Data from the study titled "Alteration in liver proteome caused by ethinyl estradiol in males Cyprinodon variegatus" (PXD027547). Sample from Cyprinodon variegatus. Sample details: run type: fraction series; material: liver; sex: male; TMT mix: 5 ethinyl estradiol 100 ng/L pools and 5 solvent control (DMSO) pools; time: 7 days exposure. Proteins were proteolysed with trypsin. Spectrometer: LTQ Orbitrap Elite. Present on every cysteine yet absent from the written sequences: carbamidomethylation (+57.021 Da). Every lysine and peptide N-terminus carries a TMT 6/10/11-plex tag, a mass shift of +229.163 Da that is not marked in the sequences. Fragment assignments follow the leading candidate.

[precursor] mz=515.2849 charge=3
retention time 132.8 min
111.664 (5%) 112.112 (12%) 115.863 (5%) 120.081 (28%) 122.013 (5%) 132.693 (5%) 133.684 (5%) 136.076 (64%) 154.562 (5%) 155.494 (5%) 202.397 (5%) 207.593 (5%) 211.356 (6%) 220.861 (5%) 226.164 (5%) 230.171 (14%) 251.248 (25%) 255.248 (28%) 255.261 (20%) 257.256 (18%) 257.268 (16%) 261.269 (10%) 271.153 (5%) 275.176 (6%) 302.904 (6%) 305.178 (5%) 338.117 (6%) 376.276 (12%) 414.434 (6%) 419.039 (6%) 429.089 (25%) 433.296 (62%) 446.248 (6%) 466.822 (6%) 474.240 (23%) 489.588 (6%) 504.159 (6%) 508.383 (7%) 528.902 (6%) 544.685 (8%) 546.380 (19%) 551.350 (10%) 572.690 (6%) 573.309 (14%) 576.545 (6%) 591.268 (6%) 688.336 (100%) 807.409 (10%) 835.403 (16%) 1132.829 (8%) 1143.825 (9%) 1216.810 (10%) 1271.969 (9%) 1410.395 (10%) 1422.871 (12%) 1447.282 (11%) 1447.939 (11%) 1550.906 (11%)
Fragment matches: 120.081 is Imm-F; 136.076 is Imm-Y; 230.171 is tag ion; 376.276 is y1; 433.296 is y2; 446.248 is a2; 474.240 is b2; 546.380 is y3; 573.309 is b3; 688.336 is b4; 807.409 is a5; 835.403 is b5
Top candidate: DEVDFYLGK
Certainty: 99%
Not ruled out: nothing close
Mods: only the fixed ones; Share of listed intensity explained: 47%; Backbone bonds with an ion: 7 of 8; Organism: Cyprinodon variegatus; Observed mass: 1542.833 Da